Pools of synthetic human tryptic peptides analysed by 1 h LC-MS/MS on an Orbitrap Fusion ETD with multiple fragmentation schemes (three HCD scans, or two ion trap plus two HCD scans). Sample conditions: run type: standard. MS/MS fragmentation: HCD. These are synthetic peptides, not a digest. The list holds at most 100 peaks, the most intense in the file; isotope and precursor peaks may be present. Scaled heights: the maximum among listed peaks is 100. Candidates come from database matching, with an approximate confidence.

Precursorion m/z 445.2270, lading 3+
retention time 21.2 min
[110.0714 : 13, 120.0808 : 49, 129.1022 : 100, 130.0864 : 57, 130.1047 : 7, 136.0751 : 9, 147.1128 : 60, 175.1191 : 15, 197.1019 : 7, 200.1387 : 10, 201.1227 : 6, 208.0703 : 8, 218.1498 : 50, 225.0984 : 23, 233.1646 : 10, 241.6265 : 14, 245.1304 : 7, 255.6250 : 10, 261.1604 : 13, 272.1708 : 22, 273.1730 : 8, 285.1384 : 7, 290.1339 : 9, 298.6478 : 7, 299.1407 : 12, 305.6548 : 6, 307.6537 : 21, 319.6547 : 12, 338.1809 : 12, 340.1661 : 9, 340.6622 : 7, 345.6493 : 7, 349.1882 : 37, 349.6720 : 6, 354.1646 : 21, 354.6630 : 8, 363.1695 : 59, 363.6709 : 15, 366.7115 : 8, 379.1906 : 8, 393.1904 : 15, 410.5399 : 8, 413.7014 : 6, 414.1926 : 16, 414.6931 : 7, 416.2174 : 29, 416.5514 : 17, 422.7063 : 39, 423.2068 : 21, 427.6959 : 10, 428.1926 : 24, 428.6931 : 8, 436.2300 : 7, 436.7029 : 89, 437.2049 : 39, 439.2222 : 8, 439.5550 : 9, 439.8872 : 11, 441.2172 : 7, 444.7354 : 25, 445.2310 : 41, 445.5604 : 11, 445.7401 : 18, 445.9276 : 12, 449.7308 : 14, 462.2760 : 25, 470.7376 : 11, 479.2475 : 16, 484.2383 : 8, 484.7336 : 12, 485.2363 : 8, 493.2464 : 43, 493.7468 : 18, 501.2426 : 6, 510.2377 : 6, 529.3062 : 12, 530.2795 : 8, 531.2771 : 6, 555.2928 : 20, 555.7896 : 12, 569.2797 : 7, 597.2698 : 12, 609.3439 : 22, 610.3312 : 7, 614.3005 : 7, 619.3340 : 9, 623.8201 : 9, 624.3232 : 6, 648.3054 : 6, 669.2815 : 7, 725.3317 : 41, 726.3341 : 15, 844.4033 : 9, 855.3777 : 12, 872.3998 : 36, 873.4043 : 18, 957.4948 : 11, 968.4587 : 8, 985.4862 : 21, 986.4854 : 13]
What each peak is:
| m/z | ion |
|---|---|
| 110.07 | imm. H |
| 120.08 | imm. F |
| 129.10 | y1-H2O |
| 130.09 | y1-NH3 |
| 130.10 | y1-H2O 13C |
| 147.11 | y1 |
| 197.10 | a2 |
| 200.14 | y2-H2O |
| 201.12 | y2-NH3 |
| 218.15 | y2 |
| 225.10 | b2 |
| 233.16 | internal-FL-CO |
| 245.13 | internal-LM |
| 255.63 | b4²⁺ |
| 261.16 | internal-FL |
| 290.13 | b5-H2O²⁺ |
| 299.14 | b5²⁺ |
| 349.19 | y3 |
| 354.16 | b6-H2O²⁺ |
| 354.66 | b6-H2O²⁺ 13C |
| 363.17 | b6²⁺ |
| 363.67 | b6²⁺ 13C |
| 416.22 | y10³⁺ |
| 416.55 | y10³⁺ 13C |
| 423.21 | internal-HRE |
| 427.70 | b7-H2O²⁺ |
| 428.19 | b7-NH3²⁺ |
| 428.69 | b7-NH3²⁺ 13C |
| 436.70 | b7²⁺ |
| 437.20 | b7²⁺ 13C |
| 439.22 | precursor-H2O³⁺ |
| 439.56 | precursor-NH3³⁺ |
| 439.89 | precursor-NH3³⁺ 13C |
| 445.23 | precursor³⁺ |
| 462.28 | y4 |
| 484.24 | b8-H2O²⁺ |
| 484.73 | b8-NH3²⁺ |
| 485.24 | b8-NH3²⁺ 13C |
| 493.25 | b8²⁺ |
| 493.75 | b8²⁺ 13C |
| 501.24 | internal-RESQ |
| 510.24 | b4 |
| 555.29 | y9²⁺ |
| 555.79 | y9²⁺ 13C |
| 569.28 | a5 |
| 597.27 | b5 |
| 609.34 | y5 |
| 623.82 | y10²⁺ |
| 624.32 | y10²⁺ 13C |
| 725.33 | b6 |
| 726.33 | b6 13C |
| 844.40 | a7 |
| 855.38 | b7-NH3 |
| 872.40 | b7 |
| 873.40 | b7 13C |
| 957.49 | a8 |
| 968.46 | b8-NH3 |
| 985.49 | b8 |
| 986.49 | b8 13C |
Candidates:
* SHRESQFLMAK	99%
Elemental formula: C57H92N18O17S; Theoretical neutral mass: 1332.6609 Da; Cleavages seen: 9 of 10; Precursor neutral mass: 1332.659 Da; Stretches of unproven order: R3-E4